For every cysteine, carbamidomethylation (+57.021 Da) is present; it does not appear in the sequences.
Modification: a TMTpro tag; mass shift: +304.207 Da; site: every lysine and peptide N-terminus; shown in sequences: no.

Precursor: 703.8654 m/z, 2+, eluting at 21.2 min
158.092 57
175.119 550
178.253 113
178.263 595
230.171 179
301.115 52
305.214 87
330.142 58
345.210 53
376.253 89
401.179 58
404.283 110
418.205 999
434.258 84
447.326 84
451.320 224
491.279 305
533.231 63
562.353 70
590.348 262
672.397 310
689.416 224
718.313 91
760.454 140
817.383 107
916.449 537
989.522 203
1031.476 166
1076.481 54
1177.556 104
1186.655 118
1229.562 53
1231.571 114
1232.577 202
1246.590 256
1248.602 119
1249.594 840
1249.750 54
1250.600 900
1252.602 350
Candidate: ADVVANDAGDR (0.99)
Mods: only the fixed ones
Formula: C51[13C]7H96N16[15N]2O22
Organism: Mus musculus
Neutral mass: 1405.716 Da
Order not shown by the fragments: A8-D10
Peak identities:
y1: 175.119
y4: 418.205
y5: 533.231
y7: 718.313
y8: 817.383
y9: 916.449
y10: 1031.476
b1: 376.253
b2: 491.279
b3: 590.348
b4: 689.416
b5: 760.454
b7: 989.522
y1-NH3: 158.092
y3-NH3: 330.142
y4-NH3: 401.179
a3: 562.353
internal AND: 301.115
tag ion: 305.214

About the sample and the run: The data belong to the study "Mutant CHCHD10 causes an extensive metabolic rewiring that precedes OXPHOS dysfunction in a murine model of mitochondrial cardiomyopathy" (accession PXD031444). Taxon: Mus musculus. Experimental condition: material: heart. The digestion used trypsin. Acquired on Orbitrap Fusion Lumos with HCD.